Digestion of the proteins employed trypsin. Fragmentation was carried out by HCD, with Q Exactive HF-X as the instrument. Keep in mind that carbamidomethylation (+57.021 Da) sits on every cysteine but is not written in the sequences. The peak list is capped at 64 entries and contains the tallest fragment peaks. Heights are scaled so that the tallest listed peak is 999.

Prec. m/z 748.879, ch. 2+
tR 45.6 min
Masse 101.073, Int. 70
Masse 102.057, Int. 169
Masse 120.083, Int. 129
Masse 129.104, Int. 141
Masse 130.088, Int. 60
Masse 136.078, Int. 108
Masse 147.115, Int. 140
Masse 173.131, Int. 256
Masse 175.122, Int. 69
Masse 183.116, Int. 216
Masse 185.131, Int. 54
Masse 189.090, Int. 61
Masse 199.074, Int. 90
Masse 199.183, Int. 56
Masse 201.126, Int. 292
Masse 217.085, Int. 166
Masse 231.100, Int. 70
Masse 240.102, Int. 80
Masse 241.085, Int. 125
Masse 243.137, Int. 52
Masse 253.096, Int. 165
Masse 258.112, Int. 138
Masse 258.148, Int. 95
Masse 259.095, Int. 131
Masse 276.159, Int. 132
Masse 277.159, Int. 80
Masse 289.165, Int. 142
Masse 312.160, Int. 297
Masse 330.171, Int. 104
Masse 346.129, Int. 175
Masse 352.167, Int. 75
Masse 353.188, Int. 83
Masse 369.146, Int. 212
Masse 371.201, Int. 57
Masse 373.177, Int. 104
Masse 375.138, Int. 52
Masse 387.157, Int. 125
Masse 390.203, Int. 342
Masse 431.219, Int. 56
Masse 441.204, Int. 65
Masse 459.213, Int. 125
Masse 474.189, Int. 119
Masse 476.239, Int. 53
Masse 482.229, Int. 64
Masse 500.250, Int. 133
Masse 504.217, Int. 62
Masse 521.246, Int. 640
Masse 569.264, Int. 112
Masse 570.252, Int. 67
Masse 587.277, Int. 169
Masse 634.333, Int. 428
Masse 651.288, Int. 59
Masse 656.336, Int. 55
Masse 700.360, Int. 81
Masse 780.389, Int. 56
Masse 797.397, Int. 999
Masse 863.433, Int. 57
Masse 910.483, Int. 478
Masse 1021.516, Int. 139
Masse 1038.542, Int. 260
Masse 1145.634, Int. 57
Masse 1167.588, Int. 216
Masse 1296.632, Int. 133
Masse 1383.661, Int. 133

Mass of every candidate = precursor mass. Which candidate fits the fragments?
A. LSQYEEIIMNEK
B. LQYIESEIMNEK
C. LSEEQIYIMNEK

C, which is LSEEQIYIMNEK. Matched b and y ions by option: 8 for A, 6 for B and 16 for C.

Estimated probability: 0.99
Fragment matches:
101.073 → imm. Q
102.057 → imm. E
129.104 → y1-H2O
130.088 → y1-NH3
136.078 → imm. Y
147.115 → y1
173.131 → a2
183.116 → b2-H2O
189.090 → internal-SE-CO
199.074 → internal-SE-H2O
201.126 → b2
217.085 → internal-SE
231.100 → internal-EE-CO
240.102 → internal-EQ-H2O
241.085 → internal-EE-H2O
258.112 → internal-EQ
258.148 → y2-H2O
259.095 → internal-EE
276.159 → y2
277.159 → internal-IY
312.160 → b3-H2O
330.171 → b3
346.129 → internal-SEE
353.188 → internal-EQI-H2O
369.146 → internal-EEQ-H2O
371.201 → internal-EQI
373.177 → y3-NH3
375.138 → internal-MNE
387.157 → internal-EEQ
390.203 → y3
431.219 → a4
441.204 → b4-H2O
459.213 → b4
474.189 → internal-SEEQ
504.217 → y4-NH3
521.246 → y4
569.264 → b5-H2O
570.252 → b5-NH3
587.277 → b5
634.333 → y5
700.360 → b6
797.397 → y6
863.433 → b7
910.483 → y7
1021.516 → y8-NH3
1038.542 → y8
1167.588 → y9
1296.632 → y10
1383.661 → y11